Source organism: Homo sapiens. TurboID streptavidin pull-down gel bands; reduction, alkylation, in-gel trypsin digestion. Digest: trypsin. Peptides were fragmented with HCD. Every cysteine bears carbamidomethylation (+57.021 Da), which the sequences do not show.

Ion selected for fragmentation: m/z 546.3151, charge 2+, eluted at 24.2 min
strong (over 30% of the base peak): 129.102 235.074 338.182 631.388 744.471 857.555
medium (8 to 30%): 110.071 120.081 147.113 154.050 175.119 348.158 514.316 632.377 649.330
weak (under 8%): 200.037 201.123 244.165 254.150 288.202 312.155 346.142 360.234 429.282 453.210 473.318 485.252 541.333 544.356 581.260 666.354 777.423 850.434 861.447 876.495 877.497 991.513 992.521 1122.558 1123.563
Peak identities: [(175.12, "y1"), (235.07, "b2"), (348.16, "b3"), (360.23, "y3"), (429.28, "y8²⁺"), (473.32, "y4"), (514.32, "p-CH4SO²⁺"), (544.36, "y5"), (631.39, "y6"), (744.47, "y7"), (857.56, "y8")]
Likeliest peptide: SM[Oxidation]LLSAIGKR
Conf.: almost certain, 99%
Modified residues: oxidation on M2
Molecular formula: C46H86N14O14S
Precursor mass error: -1.1 ppm
Intensity explained: 41%
Cleavages seen: 7 of 9
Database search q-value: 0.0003